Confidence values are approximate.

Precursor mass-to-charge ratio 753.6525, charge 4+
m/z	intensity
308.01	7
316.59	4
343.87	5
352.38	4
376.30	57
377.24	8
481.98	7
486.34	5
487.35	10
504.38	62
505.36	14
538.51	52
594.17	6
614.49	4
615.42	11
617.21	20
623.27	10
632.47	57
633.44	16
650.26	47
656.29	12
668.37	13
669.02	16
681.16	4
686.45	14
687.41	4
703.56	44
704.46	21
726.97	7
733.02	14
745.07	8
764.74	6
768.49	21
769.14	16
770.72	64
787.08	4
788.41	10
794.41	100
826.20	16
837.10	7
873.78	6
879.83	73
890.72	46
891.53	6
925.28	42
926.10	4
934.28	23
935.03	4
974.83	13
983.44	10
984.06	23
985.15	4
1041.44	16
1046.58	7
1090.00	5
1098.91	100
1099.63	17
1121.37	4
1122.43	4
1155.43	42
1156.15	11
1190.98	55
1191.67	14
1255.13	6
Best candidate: (+229.16)-K(+229.16)PDYLPYAEDESVDDLAQQK(+229.16) [0.99]
PTMs: a TMT 6/10/11-plex tag on the N-terminus, a TMT 6/10/11-plex tag on K1 and a TMT 6/10/11-plex tag on K20 | Share of listed intensity explained: 61% | Bond coverage: 14 of 19 | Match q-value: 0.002 | From protein: U4/U6.U5 tri-snRNP-associated protein 1 (SART1, O43290) | Measured neutral mass: 3010.581 Da | Order taken from the database: K1-Y4, P6-Y7, A8-E9
Annotated peaks:
352.38 y4²⁺
376.30 y1
377.24 y1 13C
481.98 b4²⁺
486.34 y2-H2O
487.35 y2-NH3
504.38 y2
505.36 y2 13C
538.51 b5²⁺
614.49 y3-H2O
615.42 y3-NH3
617.21 y9²⁺
632.47 y3
633.44 y3 13C
668.37 b7²⁺
686.45 y4-NH3
687.41 y4-NH3 13C
703.56 y4
704.46 y4 13C
768.49 b9²⁺
826.20 b10²⁺
890.72 b11²⁺
925.28 b12-H2O²⁺
934.28 b12²⁺
974.83 b13-H2O²⁺
983.44 b13²⁺
1041.44 b14²⁺
1046.58 y7
1098.91 b15²⁺
1155.43 b16²⁺
1190.98 b17²⁺

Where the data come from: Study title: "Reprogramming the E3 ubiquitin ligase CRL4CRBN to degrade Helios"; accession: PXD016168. Species of origin: Homo sapiens. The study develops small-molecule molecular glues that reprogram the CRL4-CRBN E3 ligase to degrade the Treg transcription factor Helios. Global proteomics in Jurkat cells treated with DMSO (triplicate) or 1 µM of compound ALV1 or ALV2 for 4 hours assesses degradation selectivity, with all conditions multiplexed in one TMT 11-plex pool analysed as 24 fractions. The sample: run type: fraction series; strain: Jurkat; material: cells; health: T-cell acute lymphoblastic leukemia cell line; time: 4 hours; tmt channels: vehicle (DMSO) x3, ALV1 1 µM, ALV2 1 µM; fraction: 7. The protease here was trypsin. Mass spectrometer: Orbitrap Fusion Lumos. Fragmentation method: CID. Fragment masses are of low resolution, good to about 0.5 m/z.